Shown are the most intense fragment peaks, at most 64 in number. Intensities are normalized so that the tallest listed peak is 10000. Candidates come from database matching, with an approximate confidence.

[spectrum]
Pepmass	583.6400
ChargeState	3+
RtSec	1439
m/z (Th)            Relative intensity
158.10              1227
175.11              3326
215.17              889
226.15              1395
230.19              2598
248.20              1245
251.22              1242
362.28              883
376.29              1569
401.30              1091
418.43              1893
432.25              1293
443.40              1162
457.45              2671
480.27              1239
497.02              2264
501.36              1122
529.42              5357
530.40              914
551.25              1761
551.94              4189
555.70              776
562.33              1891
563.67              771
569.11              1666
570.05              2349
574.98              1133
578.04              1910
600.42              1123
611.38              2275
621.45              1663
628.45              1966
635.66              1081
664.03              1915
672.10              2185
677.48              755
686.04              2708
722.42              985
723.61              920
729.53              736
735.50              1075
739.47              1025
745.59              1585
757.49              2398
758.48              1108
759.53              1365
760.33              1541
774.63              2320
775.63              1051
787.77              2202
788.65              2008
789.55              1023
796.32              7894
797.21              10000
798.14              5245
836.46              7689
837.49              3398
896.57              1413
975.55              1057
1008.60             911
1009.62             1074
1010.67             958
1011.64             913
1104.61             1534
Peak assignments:
175.11	y1+
215.17	y2-NH3+
362.28	y3-NH3+
401.30	b2+
457.45	b6++
480.27	y4+
497.02	y8++ or b7-H2O++
501.36	a3+
529.42	b3+
530.40	b3+ isotope
570.05	b8++
578.04	precursor-H2O+++
600.42	a4+
611.38	y5+
628.45	b4+
635.66	b9++
686.04	b10++
722.42	y6-NH3+
729.53	a5+
739.47	y6+ or b5-H2O+
757.49	b5+
758.48	b5+ isotope
759.53	b11++
836.46	y7+
837.49	y7+ isotope
975.55	y8-NH3+
1104.61	y9-NH3+
Putative IDs:
* (tmt)-GNQVERPQMTFGR: 99%
PTMs: a TMT 6/10/11-plex tag on the N-terminus | Formula: C71[13C]4H122N23[15N]O22S | Calculated monoisotopic mass: 1747.8991 Da | Error: -0.5 ppm | Share of listed intensity explained: 42% | Protein match: Protein SSX2 (SSX2, Q16385) | Protein positions: 91-103 | Protein's organism: Homo sapiens | Observed mass: 1747.898 Da | Order not fixed by the main ion series: G1-N2, P7-Q8

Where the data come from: The analysed material came from Homo sapiens. Digestion protease: trypsin. The instrument in this experiment was Orbitrap Fusion; ions were fragmented by HCD. Fragments were measured at unit resolution, so match them within 0.5 m/z.